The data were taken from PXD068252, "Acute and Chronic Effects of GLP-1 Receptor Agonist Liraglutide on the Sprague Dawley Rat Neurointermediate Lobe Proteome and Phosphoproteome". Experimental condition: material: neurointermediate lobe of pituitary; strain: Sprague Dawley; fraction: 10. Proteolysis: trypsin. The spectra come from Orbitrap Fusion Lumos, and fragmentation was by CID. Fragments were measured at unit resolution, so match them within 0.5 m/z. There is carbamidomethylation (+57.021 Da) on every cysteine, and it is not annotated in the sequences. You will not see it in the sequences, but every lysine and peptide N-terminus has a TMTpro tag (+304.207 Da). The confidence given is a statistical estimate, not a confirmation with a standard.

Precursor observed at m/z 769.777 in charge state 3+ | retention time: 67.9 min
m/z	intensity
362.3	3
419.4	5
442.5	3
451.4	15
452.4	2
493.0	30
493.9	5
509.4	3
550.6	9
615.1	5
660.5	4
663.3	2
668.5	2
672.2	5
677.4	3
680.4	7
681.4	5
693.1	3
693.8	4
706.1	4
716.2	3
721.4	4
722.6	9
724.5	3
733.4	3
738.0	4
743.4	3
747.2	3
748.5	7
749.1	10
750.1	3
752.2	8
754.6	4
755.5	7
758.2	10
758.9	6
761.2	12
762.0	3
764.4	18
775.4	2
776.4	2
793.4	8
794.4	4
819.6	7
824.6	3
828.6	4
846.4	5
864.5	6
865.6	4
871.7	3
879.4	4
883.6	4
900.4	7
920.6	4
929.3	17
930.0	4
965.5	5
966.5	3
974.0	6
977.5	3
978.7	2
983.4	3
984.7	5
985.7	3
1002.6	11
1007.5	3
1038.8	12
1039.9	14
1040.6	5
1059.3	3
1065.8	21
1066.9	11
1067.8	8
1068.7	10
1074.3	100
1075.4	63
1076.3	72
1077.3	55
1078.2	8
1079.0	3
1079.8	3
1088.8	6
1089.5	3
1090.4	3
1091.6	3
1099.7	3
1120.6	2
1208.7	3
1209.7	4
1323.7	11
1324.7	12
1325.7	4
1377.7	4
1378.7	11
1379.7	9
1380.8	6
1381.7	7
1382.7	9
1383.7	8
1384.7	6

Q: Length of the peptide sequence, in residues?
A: It has 13 residues.

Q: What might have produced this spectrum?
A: GFGNIATNEDTKK
Match probability: 99%

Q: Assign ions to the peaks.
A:
- 493.0: y3 2+
- 929.3: b12 2+
- 451.4: y1
- 1324.7: y6-H2O
- 1323.7: b10
- 749.1: y8-H2O 2+
- 758.2: y8 2+
- 550.6: y4 2+
- 722.6: y7 2+
- 793.4: b5
- 680.4: b4
- 864.5: b6
- 984.7: y3
- 965.5: b7
- 1325.7: y6-H2O isotope
- 794.4: b5 isotope
- 883.6: y2
- 509.4: b2
- 1208.7: b9
- 362.3: b1
- 985.7: y3 isotope
- 1099.7: y4
- 966.5: b7 isotope
- 452.4: y1 isotope